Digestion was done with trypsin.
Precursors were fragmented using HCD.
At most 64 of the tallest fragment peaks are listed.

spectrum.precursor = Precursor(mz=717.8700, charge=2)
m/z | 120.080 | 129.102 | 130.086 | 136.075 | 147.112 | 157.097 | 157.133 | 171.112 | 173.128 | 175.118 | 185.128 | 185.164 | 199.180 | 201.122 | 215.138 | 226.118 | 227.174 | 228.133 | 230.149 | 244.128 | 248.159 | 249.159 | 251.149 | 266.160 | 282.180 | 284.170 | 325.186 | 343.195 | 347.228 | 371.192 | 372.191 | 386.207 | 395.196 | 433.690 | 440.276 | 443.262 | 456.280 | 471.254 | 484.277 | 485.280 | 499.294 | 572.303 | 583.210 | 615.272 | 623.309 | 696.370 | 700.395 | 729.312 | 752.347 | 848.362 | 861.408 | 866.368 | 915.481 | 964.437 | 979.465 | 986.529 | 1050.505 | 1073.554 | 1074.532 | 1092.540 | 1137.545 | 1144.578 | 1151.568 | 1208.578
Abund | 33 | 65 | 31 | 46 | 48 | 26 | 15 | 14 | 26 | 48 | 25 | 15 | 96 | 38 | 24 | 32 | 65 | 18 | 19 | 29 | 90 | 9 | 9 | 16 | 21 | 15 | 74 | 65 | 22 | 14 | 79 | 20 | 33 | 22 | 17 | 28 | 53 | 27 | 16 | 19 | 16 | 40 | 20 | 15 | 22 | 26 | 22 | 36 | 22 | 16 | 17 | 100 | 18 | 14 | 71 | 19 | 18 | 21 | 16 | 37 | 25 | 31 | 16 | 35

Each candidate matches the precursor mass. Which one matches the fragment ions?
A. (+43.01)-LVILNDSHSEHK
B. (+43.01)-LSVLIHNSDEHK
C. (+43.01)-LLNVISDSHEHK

B

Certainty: 0.99
Peak labels: 129.102 -> a1+ | 130.086 -> y1-NH3+ | 147.112 -> y1+ | 157.097 -> b1+ | 226.118 -> b2-H2O+ | 244.128 -> b2+ | 266.160 -> y2-H2O+ | 284.170 -> y2+ | 325.186 -> b3-H2O+ | 343.195 -> b3+ | 433.690 -> y7++ | 456.280 -> b4+ | 615.272 -> y5+ | 729.312 -> y6+ | 848.362 -> y7-H2O+ | 866.368 -> y7+ | 979.465 -> y8+ | 1074.532 -> y9-H2O+ | 1092.540 -> y9+ | 1151.568 -> b10+